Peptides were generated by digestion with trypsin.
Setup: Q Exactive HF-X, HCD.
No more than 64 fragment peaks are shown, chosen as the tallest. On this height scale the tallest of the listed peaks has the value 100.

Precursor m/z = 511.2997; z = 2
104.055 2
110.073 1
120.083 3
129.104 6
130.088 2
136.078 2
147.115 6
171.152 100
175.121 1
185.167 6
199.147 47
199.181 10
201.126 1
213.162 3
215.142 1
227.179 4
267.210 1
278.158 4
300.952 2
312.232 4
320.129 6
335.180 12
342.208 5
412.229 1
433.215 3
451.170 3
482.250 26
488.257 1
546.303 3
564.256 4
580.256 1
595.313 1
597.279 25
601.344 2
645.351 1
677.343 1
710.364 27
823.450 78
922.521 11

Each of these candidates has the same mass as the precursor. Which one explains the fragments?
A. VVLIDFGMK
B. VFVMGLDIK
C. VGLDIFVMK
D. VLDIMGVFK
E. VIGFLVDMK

The answer is A, VVLIDFGMK.

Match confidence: 99%
Annotated peaks:
147.115	y1 +K
278.158	y2 +M
335.180	y3 +G
482.250	y4 +F
597.279	y5 +D
710.364	y6 +I
823.450	y7 +L
412.229	y7++
922.521	y8 +V
199.147	b2 +VV
312.232	b3 +L
129.104	y1-H2O
130.088	y1-NH3
580.256	y5-NH3
171.152	a2
185.167	int. VL-CO
199.181	int. LI-CO
213.162	int. VL
227.179	int. LI
320.129	int. DFG
342.208	int. LID
433.215	int. IDFG
451.170	int. DFGM
104.055	imm M
120.083	imm F